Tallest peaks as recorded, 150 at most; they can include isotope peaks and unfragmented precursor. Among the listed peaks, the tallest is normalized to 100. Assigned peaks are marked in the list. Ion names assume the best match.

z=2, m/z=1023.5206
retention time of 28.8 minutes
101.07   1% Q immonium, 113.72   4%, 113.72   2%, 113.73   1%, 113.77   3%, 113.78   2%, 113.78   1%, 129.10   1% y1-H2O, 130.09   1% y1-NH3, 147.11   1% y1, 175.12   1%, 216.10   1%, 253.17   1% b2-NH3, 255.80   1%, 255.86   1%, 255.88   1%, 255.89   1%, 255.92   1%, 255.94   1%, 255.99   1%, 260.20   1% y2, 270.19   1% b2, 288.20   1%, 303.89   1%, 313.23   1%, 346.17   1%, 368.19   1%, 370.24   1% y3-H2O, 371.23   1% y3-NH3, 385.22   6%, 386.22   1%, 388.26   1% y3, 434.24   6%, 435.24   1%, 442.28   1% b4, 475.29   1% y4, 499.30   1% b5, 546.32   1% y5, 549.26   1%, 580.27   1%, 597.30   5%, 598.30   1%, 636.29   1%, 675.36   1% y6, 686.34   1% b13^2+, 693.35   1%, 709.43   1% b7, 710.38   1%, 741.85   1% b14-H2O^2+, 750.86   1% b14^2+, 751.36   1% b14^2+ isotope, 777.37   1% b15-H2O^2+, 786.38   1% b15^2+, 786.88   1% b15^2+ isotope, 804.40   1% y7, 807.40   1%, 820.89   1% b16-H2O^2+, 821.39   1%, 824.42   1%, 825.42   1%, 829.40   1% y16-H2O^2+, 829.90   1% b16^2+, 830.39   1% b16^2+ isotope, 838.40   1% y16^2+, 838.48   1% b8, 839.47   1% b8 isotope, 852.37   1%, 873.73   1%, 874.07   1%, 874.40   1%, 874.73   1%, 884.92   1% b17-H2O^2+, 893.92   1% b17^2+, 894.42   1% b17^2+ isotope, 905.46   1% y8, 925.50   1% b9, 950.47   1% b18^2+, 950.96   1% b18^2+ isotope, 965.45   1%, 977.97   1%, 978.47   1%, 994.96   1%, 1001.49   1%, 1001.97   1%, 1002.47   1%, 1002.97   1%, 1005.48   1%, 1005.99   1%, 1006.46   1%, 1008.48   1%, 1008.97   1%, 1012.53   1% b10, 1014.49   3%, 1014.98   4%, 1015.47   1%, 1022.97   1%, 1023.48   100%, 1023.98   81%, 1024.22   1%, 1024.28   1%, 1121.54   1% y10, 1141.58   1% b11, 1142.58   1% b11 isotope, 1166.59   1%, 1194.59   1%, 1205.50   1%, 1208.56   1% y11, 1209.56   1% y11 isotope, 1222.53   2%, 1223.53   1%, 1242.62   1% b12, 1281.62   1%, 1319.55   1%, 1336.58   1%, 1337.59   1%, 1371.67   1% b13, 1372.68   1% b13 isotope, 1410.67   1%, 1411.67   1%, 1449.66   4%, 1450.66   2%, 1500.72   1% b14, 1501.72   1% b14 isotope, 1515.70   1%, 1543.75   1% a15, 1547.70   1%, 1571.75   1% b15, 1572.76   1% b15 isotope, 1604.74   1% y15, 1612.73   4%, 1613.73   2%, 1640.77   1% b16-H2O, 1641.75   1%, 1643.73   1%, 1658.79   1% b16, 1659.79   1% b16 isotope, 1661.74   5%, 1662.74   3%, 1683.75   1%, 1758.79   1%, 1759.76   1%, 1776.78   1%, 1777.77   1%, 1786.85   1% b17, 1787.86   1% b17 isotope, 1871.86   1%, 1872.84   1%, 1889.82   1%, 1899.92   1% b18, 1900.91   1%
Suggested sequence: LRTAGPLESSETEEASQLK (0.99)
Calculated monoisotopic mass: 2045.0277 Da; Mass error: -0.5 ppm; Share of listed intensity explained: 11%; From protein: Ribosome-binding protein 1 (RRBP1, Q9P2E9); Protein positions: 1332-1350; Taxon: Homo sapiens; Neutral mass: 2045.027 Da; Residues the ladder does not order: L1-R2, P6-L7
Apparently also in the isolation window: LRDPDINPC(+57.02)LSESDASTR (2+, m/z 1023.48): y1 175.12, b3 385.22, y4 434.24, y5 549.26, b5 597.30, y6 636.29, b6 710.38, b7 824.42, y8 852.37, y9 965.45, b10 1194.59, y11 1222.53, b11 1281.62, y12 1336.58, b12 1410.67, y13 1449.66, b14 1612.73, y15 1661.74

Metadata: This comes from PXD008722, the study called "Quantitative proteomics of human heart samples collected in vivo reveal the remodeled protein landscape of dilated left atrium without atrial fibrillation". Source organism: Homo sapiens. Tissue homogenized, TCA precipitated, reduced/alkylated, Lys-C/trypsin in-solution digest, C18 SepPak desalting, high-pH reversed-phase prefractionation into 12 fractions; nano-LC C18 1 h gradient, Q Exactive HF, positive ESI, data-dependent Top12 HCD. Recorded for this sample: material: right atrium biopsy; clinical group: mitral valve regurgitation; fraction: 7. The sample was digested using trypsin. Fragmentation | HCD.